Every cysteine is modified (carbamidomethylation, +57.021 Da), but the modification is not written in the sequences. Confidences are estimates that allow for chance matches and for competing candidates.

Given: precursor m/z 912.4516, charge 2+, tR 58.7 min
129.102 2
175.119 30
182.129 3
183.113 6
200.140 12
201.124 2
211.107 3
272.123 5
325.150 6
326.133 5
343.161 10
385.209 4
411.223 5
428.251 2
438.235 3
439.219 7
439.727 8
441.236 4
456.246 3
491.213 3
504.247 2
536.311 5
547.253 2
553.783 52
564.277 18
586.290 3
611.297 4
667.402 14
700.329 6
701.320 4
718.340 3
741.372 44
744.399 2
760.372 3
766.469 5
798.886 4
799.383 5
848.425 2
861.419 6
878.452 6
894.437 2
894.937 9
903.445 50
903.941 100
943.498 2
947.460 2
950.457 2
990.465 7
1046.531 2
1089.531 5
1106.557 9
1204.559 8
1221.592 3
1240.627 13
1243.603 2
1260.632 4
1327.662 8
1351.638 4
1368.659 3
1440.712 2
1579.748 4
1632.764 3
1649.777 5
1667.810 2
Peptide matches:
  QVDLFDVETGRPYER - 0.99
Formula: C80H122N22O27
Cleavages seen: 10 of 14
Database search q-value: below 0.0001
From protein: Agmatinase (MXAN_4431, Q1D421)
Location: 59-73
Taxon: Myxococcus xanthus
Peak labels: 175.119 y1, 200.140 a2, 211.107 b2-NH3, 325.150 b3-H2O, 326.133 b3-NH3, 343.161 b3, 428.251 a4, 438.235 b4-H2O, 439.219 b4-NH3, 439.727 y7²⁺, 456.246 b4, 491.213 DLFD internal, 504.247 y8²⁺, 547.253 y4-NH3, 553.783 y9²⁺, 564.277 y4, 586.290 b5-NH3, 611.297 y10²⁺, 700.329 b6-H2O, 701.320 b6-NH3, 718.340 b6, 741.372 y12²⁺, 760.372 y6-NH3, 798.886 y13²⁺, 799.383 y13²⁺ 13C, 848.425 y14²⁺, 861.419 y7-NH3, 878.452 y7, 903.445 p-H2O²⁺, 903.941 p-NH3²⁺, 990.465 y8-NH3, 1089.531 y9-NH3, 1106.557 y9, 1204.559 y10-NH3, 1221.592 y10, 1243.603 b11-NH3, 1260.632 b11, 1351.638 y11-NH3, 1368.659 y11, 1579.748 y13-NH3, 1632.764 b14-NH3, 1649.777 b14

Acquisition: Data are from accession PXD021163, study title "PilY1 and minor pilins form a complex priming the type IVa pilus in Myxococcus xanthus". The analysed material came from Myxococcus xanthus DK 1622. The sample: strain: DK1622 derivative. The protease used was trypsin. Instrument for these spectra: Q Exactive.